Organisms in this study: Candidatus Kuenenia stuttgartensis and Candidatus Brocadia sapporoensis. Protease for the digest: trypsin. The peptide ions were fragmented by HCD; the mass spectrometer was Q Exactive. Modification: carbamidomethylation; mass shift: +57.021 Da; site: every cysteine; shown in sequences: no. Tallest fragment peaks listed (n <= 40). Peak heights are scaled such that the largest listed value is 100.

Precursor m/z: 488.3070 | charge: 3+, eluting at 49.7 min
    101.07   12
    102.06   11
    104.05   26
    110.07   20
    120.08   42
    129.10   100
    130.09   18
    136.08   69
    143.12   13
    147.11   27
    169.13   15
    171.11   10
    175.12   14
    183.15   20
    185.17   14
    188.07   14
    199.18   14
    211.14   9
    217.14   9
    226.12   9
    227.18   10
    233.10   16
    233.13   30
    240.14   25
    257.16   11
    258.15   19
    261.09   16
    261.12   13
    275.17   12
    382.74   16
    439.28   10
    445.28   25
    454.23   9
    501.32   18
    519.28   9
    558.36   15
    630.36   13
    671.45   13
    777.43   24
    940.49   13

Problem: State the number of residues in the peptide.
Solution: The peptide is 13 residues long.

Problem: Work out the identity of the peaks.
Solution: y1+ (147.11); y2+ (275.17); y4+ (445.28); y5+ (558.36); y6+ (671.45); b2+ (240.14); b4+ (454.23); y1-H2O+ (129.10); y1-NH3+ (130.09); y2-H2O+ (257.16); y2-NH3+ (258.15); imm. Q (101.07)

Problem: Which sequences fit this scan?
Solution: (-17.03)-QKVDKPILIGIQK [almost certain, 99%]

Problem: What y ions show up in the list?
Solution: y1, y2, y4, y5 and y6.

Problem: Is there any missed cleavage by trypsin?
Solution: 1 altogether: after K2.

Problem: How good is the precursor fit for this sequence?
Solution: The calculated m/z is 488.3046, so the error is +5.0 ppm.

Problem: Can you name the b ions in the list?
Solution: b2 and b4.